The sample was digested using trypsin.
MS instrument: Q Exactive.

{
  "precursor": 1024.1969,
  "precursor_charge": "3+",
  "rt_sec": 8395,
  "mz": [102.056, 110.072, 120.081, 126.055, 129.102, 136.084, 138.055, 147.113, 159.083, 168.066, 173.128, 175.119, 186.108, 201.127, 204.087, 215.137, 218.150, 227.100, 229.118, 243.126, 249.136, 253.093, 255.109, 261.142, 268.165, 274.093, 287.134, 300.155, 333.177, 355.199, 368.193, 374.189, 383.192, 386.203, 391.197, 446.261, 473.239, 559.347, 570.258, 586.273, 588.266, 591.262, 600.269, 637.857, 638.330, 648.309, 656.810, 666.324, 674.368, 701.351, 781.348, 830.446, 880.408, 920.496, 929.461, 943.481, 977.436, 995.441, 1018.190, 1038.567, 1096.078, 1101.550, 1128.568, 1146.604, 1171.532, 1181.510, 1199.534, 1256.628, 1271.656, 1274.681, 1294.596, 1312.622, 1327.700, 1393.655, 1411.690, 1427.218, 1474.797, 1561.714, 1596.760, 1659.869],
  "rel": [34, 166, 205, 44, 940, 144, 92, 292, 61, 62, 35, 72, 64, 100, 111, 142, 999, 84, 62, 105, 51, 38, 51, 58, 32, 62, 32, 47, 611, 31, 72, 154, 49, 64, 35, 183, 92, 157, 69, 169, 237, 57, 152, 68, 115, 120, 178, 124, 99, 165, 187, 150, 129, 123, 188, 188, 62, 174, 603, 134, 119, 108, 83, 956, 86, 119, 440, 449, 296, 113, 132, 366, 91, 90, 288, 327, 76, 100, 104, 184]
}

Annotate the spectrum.
y1 +K 147.113 | y2 +A 218.150 | y3 +N(+0.98) 333.177 | y4 +I 446.261 | y5 +I 559.347 | y6 +D 674.368 | y8 +FV 920.496 | y10 +PE 1146.604 | y11 +K 1274.681 | y11^2 637.857 | y13 +SL 1474.797 | y16 +GGA 1659.869 | y16^2 830.446 | y20^2 1038.567 | y21^2 +D 1096.078 | y24^2 +HDV 1271.656 | y27^3 +ASQ 943.481 | b6 666.324 | b7 +D 781.348 | b8 +V 880.408 | b9 +D 995.441 | b11 +GF 1199.534 | b11^2 600.269 | b12 +L 1312.622 | b12^2 656.810 | b13 +V 1411.690 | b16 +GGA 1596.760 | b24^2 1256.628 | b27^2 +IIN(+0.98) 1427.218 | y1-H2O 129.102 | y2-NH3 201.127 | b4-H2O 383.192 | b6-H2O 648.309 | b9-H2O 977.436 | b11-H2O 1181.510 | b11-H2O^2 591.262 | b12-H2O 1294.596 | b13-H2O 1393.655 | a1 102.056 | a2 215.137 | a6 638.330 | a11 1171.532 | p-H2O^3 1018.190 | int(PE) 227.100 | int(DI) 229.118 | int(HD) 253.093 | int(ASQ) 287.134 | int(IN(+0.98)A) 300.155 | int(KPE) 355.199 | int(PEFV) 473.239 | int(PEFVD) 588.266 | int(PEFVDI) 701.351 | H immonium 110.072 | F immonium 120.081

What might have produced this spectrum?
1) ELASQHDVDGFLVGGASLKPEFVDIIN(+0.98)AK - high